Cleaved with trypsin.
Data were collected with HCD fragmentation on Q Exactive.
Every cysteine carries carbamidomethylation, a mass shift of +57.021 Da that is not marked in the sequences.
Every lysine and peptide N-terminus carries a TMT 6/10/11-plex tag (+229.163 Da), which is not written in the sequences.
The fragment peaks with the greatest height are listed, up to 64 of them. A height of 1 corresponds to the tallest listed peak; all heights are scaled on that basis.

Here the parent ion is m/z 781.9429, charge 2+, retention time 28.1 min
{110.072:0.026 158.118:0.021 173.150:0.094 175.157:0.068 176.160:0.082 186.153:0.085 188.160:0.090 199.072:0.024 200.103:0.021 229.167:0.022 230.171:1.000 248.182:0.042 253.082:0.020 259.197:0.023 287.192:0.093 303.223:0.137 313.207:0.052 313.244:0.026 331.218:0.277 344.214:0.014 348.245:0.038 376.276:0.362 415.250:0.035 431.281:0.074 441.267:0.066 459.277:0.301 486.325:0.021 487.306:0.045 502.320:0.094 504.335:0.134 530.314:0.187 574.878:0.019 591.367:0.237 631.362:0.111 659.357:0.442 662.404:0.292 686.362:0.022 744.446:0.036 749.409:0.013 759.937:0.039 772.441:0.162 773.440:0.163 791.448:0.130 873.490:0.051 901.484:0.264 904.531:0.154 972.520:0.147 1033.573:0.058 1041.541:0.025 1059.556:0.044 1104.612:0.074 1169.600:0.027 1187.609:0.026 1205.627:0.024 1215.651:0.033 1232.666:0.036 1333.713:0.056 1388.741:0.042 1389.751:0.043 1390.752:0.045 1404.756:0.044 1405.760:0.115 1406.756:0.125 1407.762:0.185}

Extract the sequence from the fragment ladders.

Given a precursor m/z of 781.9429 and a charge of 2+, the neutral mass equals 1561.871 Da.

y ions read from the C-terminal end; the starting point is water plus a proton (19.018):
y1 376.276: +357.258 = K(+229.16)
y2 504.335: +128.059 = Q
y3 591.367: +87.032 = S
y4 662.404: +71.037 = A
y5 791.448: +129.044 = E
y6 904.531: +113.083 = L/I
y7 1033.573: +129.042 = E
y8 1104.612: +71.039 = A
y9 1232.666: +128.054 = Q
From: last y ion; to: whole peptide (MH+); difference: 330.21 = T with the terminal +229.16

In the b series, reading runs from the N-terminus and begins at a proton (1.007):
b1 331.218: +330.211 = T with the terminal +229.16
b2 459.277: +128.059 = Q
b3 530.314: +71.037 = A
b4 659.357: +129.043 = E
b5 772.441: +113.084 = L/I
b6 901.484: +129.043 = E
b7 972.520: +71.036 = A
b8 1059.556: +87.036 = S
b9 1187.609: +128.053 = Q
From the final b ion to the full peptide (MH+, water subtracted): 357.26 = K(+229.16)

The peptide comes out as TQAELEASQK, calculated mass 1561.872 Da. Note that the steps do not separate L from I.

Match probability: 99%
Fragment ions: y1 = 376.28 | y2 = 504.34 | y3 = 591.37 | y4 = 662.40 | y5 = 791.45 | y6 = 904.53 | y7 = 1033.57 | y8 = 1104.61 | y9 = 1232.67 | b1 = 331.22 | b2 = 459.28 | b3 = 530.31 | b4 = 659.36 | b5 = 772.44 | b6 = 901.48 | b7 = 972.52 | b8 = 1059.56 | b9 = 1187.61 | y2-H2O = 486.33 | y2-NH3 = 487.31 | y9-NH3 = 1215.65 | b2-H2O = 441.27 | b8-H2O = 1041.54 | b9-H2O = 1169.60 | a1 = 303.22 | a2 = 431.28 | a3 = 502.32 | a4 = 631.36 | a5 = 744.45 | a6 = 873.49 | int. QA = 200.10 | intact tag = 230.17 | b5 isotope = 773.44